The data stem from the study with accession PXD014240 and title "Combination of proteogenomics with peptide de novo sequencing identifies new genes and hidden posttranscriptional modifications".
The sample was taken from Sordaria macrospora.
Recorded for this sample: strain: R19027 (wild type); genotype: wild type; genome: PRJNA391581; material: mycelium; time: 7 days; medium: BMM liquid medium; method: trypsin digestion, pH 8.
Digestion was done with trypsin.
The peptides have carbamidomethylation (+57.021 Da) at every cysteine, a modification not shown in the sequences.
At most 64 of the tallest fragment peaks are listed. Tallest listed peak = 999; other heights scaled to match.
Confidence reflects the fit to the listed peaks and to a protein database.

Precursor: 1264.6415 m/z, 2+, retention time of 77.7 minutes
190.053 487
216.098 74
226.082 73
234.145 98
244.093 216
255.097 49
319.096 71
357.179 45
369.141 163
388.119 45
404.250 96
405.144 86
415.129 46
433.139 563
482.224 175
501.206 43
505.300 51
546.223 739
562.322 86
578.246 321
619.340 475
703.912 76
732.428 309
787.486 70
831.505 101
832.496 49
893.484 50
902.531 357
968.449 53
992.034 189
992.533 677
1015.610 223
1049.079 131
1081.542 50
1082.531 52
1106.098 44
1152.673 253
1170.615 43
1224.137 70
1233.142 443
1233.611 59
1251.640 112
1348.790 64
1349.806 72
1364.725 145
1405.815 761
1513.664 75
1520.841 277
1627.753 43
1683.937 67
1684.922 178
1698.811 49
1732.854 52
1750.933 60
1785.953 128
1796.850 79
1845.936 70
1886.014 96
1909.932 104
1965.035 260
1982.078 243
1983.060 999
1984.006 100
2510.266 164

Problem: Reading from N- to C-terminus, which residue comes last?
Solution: Lysine, K.

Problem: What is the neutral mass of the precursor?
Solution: 2527.268 Da, the result of (m/z minus 1.00728) times 2.

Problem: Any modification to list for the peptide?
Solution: Yes. To report: acetylation on the N-terminus and oxidation on M1.

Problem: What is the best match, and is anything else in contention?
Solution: (+42.01)-M(+15.99)ENLPTTYDGPVHIAVIGGTGLSK
Assignment confidence: 99%

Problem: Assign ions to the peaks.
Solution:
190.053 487 b(1)+
216.098 74 GGT internal
226.082 73 EN-H2O internal
234.145 98 y(2)+
244.093 216 EN internal
255.097 49 b(2)-CH4SO+
319.096 71 b(2)+
357.179 45 ENL internal
369.141 163 b(3)-CH4SO+
388.119 45 unknown
404.250 96 y(4)+
405.144 86 a(3)+
415.129 46 b(3)-H2O+
433.139 563 b(3)+
482.224 175 b(4)-CH4SO+
501.206 43 unknown
505.300 51 y(5)+
546.223 739 b(4)+
562.322 86 y(6)+
578.246 321 PTTYD internal
619.340 475 y(7)+
703.912 76 unknown
732.428 309 y(8)+
787.486 70 unknown
831.505 101 y(9)+
832.496 49 unknown
893.484 50 unknown
902.531 357 y(10)+
968.449 53 unknown
992.034 189 y(20)++
992.533 677 unknown
1015.610 223 y(11)+
1049.079 131 unknown
1081.542 50 unknown
1082.531 52 b(21)-H2O++
1106.098 44 unknown
1152.673 253 y(12)+
1170.615 43 unknown
1224.137 70 unknown
1233.142 443 unknown
1233.611 59 unknown
1251.640 112 unknown
1348.790 64 y(14)+
1349.806 72 unknown
1364.725 145 unknown
1405.815 761 y(15)+
1513.664 75 b(13)+
1520.841 277 y(16)+
1627.753 43 unknown
1683.937 67 unknown
1684.922 178 unknown
1698.811 49 unknown
1732.854 52 b(16)-CH4SO+
1750.933 60 unknown
1785.953 128 unknown
1796.850 79 b(16)+
1845.936 70 b(17)-CH4SO+
1886.014 96 y(19)+
1909.932 104 b(17)+
1965.035 260 y(20)-H2O+
1982.078 243 unknown
1983.060 999 y(20)+
1984.006 100 unknown
2510.266 164 unknown

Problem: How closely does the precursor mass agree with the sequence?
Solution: The error is +2.2 ppm relative to the theoretical m/z of 1264.6387.

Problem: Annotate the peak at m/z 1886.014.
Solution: The ion y(19)+ gives the peak at m/z 1886.014; it corresponds to the last 19 residues (TTYDGPVHIAVIGGTGLSK), charge 1+.

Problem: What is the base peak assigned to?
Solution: The peak at m/z 1983.060 belongs to y(20)+, i.e. the last 20 residues (PTTYDGPVHIAVIGGTGLSK), charge 1+.

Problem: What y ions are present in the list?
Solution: y2, y4, y5, y6, y7, y8, y9, y10, y11, y12, y14, y15, y16, y19 and y20.